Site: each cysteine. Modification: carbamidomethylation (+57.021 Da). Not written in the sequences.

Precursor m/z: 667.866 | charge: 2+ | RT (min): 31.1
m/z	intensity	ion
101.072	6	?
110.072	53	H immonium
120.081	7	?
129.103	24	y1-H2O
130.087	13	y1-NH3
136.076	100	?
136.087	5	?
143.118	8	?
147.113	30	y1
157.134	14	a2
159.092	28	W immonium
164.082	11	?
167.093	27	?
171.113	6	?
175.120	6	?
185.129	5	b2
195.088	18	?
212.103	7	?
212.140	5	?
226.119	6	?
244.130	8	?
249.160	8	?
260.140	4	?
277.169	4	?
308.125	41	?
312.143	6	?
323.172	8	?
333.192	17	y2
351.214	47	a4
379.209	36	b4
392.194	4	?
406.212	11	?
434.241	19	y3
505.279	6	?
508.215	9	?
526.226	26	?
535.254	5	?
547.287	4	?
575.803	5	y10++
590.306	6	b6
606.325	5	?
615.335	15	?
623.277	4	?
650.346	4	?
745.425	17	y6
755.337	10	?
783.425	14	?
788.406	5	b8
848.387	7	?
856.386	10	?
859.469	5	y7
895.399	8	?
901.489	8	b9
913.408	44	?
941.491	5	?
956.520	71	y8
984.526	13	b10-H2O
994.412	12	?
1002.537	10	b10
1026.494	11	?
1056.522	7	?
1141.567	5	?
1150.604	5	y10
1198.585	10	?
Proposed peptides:
- ALGHPNPTITWK	99%
Monoisotopic mass: 1333.7143 Da
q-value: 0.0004
Neutral mass: 1333.717 Da

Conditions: The sample comes from Actinia fragacea. Conditions of this sample: extract: SDT buffer protein extract, trypsin digest. Enzymatic digestion was performed using trypsin. Acquisition details: instrument Q Exactive HF, fragmentation HCD.